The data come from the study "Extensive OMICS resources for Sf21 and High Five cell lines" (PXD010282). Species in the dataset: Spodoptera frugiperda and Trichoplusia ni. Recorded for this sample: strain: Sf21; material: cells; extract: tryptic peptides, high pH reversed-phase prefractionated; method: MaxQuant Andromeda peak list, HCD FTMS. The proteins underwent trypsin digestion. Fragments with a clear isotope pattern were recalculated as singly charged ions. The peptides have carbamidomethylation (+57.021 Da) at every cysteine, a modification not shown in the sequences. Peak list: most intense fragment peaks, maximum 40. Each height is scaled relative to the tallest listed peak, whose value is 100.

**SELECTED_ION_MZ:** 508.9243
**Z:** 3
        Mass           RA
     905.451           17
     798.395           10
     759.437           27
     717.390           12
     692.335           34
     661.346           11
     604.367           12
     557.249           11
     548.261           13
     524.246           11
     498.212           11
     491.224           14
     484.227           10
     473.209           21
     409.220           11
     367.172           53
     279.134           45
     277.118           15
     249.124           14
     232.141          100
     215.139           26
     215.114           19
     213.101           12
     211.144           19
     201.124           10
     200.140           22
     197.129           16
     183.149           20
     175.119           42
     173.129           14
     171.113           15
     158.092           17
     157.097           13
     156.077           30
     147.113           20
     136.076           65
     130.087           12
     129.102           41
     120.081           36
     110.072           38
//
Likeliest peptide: NLELEQHLNQMR
Reliability: good
Chemical formula: C63H105N21O21S
Monoisotopic mass: 1523.7515 Da
Bonds covered: 4 of 11
Observed mass: 1523.751 Da
Stretches of unproven order: N1-Q6, N9-M11
Identified fragments: 175.119: y(1), 548.261: y(4), 661.346: y(5), 798.395: y(6), 158.092: y(1)-NH3, 200.140: a(2), 110.072: immonium H